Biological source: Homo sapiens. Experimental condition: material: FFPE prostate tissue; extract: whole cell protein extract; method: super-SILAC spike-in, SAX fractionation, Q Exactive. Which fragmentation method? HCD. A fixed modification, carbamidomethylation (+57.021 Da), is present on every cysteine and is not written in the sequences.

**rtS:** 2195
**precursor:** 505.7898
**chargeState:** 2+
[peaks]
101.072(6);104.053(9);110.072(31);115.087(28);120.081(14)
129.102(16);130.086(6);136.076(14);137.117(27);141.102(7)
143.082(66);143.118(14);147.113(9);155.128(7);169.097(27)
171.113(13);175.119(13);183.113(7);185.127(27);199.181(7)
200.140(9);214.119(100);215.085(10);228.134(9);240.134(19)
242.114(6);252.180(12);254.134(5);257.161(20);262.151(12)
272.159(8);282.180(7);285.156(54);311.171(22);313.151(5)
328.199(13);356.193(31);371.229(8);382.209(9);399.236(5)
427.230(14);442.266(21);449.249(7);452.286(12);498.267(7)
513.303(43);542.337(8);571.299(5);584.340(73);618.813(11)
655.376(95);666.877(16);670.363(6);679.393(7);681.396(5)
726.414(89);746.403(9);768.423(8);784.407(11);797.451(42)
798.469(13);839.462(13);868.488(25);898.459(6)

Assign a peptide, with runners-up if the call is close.
AAAAAAAAAVPR - very high, 98%

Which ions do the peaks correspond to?
115.087 a2, 143.082 b2, 143.118 int AV-CO, 171.113 int AV, 175.119 y1, 214.119 b3, 257.161 a4, 285.156 b4, 328.199 y7(2+), 356.193 b5, 399.236 y9(2+), 427.230 b6, 498.267 b7

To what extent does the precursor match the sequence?
Since the calculated m/z is 505.7907, the error works out to -1.8 ppm.

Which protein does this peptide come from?
Runt-related transcription factor 2 (RUNX2, Q13950), residues 81 to 92.

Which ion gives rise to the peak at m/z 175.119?
Ion: y1. m/z: 175.119. Corresponds to the last residue (R), charge 1+.